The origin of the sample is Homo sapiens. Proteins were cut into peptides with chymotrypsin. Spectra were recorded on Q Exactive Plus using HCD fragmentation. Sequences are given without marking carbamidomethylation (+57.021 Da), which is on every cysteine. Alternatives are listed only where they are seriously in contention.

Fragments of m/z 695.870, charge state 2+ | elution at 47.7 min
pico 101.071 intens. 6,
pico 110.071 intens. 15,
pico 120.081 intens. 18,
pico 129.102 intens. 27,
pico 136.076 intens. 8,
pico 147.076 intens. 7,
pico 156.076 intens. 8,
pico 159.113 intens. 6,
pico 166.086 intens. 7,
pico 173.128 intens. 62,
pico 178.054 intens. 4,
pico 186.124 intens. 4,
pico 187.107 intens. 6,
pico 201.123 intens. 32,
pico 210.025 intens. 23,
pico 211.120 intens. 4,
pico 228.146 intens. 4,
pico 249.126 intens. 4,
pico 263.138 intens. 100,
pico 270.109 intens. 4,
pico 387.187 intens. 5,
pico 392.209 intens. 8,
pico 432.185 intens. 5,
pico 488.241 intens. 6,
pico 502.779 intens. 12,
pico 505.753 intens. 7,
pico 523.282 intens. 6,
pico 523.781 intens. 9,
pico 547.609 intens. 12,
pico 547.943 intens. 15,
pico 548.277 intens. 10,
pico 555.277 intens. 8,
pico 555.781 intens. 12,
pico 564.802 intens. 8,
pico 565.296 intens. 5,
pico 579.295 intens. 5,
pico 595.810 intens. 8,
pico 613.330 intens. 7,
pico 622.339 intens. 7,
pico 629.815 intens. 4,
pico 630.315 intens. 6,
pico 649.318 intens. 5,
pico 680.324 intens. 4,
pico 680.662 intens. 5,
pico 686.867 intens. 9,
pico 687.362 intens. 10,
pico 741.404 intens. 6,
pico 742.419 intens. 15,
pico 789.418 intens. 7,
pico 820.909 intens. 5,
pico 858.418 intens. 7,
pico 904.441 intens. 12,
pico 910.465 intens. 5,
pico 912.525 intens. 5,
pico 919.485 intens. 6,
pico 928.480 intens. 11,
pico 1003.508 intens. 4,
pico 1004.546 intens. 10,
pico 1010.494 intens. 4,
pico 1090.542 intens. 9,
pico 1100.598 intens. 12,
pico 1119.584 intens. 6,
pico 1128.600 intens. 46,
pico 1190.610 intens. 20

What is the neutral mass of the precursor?
M = (m/z − 1.00728) × 2 = 1389.725 Da.

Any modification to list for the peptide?
Modifications to report: none.

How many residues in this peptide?
Residues: 12.

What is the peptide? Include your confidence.
TVADIRKQSEPF
Probability correct: 99%
Other contenders: none

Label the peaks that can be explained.
y2 = 263.138, a2 = 173.128, b10 = 1128.600, b2 = 201.123, y10 = 1190.610, imm F = 120.081, a10 = 1100.598, y8(2+) = 502.779, y8 = 1004.546, precursor-NH3(2+) = 687.362, precursor-H2O(2+) = 686.867, y10(2+) = 595.810, b10(2+) = 564.802, b11(2+) = 613.330, y1 = 166.086, imm Q = 101.071, y9 = 1119.584, b4 = 387.187, b8 = 912.525